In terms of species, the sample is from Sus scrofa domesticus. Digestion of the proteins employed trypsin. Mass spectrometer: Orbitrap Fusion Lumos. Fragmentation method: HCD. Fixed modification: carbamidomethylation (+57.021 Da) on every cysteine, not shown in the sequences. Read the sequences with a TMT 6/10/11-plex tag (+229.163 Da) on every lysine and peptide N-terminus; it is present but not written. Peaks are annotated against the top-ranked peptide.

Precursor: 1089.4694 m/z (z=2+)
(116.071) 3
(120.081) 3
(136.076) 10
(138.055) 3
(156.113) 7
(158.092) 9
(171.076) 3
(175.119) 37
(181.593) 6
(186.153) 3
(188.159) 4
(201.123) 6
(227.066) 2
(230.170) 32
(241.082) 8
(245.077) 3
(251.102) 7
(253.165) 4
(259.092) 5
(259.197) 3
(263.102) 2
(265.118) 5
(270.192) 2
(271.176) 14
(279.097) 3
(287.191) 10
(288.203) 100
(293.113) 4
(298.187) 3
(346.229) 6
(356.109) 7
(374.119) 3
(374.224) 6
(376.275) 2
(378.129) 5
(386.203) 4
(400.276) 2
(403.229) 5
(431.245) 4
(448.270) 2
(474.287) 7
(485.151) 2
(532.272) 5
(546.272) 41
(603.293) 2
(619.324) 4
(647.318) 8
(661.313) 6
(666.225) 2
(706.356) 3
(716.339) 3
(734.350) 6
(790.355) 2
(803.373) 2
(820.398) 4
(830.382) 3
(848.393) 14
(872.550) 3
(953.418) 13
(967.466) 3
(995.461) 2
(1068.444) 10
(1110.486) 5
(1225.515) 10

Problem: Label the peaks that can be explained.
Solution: 175.119: y1 +R, 288.203: y2 +I, 403.229: y3 +D, 532.272: y4 +E, 661.313: y5 +E, 790.355: y6 +E, 953.418: y7 +Y, 1068.444: y8 +D, 287.191: b1 +G, 374.224: b2 +S, 431.245: b3 +G, 546.272: b4 +D, 647.318: b5 +T, 734.350: b6 +S, 848.393: b7 +N, 995.461: b8 +F, 1110.486: b9 +D, 1225.515: b10 +D, 158.092: y1-NH3, 270.192: y2-H2O, 271.176: y2-NH3, 386.203: y3-NH3, 716.339: b6-H2O, 830.382: b7-H2O, 259.197: a1, 346.229: a2, 619.324: a5, 706.356: a6, 820.398: a7, 967.466: a8, 227.066: internal-ED-H2O, 241.082: internal-EE-H2O, 245.077: internal-ED, 251.102: internal-DY-CO, 259.092: internal-EE, 263.102: internal-FD, 265.118: internal-YE-CO, 279.097: internal-DY, 293.113: internal-YE, 356.109: internal-EED-H2O, 374.119: internal-EED, 378.129: internal-FDD, 120.081: immonium F, 136.076: immonium Y, 230.170: whole tag

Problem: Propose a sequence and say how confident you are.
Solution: GSGDTSNFDDYEEEDIR
Assignment confidence: secure

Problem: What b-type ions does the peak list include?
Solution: b1, b2, b3, b4, b5, b6, b7, b8, b9 and b10.